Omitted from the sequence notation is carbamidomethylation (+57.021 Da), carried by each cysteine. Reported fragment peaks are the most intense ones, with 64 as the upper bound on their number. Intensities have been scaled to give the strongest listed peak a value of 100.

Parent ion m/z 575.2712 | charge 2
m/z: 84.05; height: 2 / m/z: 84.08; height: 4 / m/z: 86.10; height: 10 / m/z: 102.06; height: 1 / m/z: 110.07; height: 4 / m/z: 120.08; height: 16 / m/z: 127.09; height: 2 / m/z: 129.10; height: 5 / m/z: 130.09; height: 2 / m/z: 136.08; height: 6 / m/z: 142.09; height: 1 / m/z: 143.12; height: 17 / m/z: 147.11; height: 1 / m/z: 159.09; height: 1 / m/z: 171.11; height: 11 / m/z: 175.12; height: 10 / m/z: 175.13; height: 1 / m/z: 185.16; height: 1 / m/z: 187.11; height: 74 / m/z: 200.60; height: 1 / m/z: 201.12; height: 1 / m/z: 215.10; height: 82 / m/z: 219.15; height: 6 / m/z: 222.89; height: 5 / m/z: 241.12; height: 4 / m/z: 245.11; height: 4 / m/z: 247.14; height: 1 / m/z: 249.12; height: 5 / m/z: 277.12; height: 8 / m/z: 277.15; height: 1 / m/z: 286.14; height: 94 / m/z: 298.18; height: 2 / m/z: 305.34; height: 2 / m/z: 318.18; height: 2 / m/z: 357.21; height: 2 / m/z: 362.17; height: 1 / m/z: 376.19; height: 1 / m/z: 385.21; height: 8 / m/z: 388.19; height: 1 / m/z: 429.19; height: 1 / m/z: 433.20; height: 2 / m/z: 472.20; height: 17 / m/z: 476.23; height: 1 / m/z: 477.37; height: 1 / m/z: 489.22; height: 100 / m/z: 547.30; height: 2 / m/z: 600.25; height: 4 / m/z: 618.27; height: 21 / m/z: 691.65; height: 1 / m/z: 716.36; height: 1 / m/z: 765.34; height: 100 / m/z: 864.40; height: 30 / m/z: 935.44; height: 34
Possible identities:
1) DVAVFEPGCR | confident, 99%
Modifications: only the fixed ones | Mass error: -0.5 ppm | Explained intensity: 90% | Taxon: Verticillium dahliae | Observed mass: 1148.528 Da
Interpreted peaks: y1 at 175.12, y4 at 489.22, y5 at 618.27, y6 at 765.34, y7 at 864.40, y8 at 935.44, b2 at 215.10, b3 at 286.14, b4 at 385.21, y4-NH3 at 472.20, y5-H2O at 600.25, a2 at 187.11, a4 at 357.21, VA-CO internal at 143.12, VA internal at 171.11, VF-CO internal at 219.15, VF internal at 247.14, FE-CO internal at 249.12, FE internal at 277.12, AVF internal at 318.18, VFE internal at 376.19, E-H2O immonium at 84.05, E immonium at 102.06, F immonium at 120.08

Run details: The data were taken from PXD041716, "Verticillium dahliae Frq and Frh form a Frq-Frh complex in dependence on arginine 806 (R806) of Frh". The biological material was derived from Verticillium dahliae JR2. Recorded for this sample: strain: JR2; material: mycelium; medium: simulated xylem medium; time: 2 days; extract: GFP pull-down eluate. Proteins were cut into peptides with trypsin. These spectra were measured on Q Exactive HF. Peaks come from MaxQuant's processed lists, in which most multiply charged fragments are given as 1+.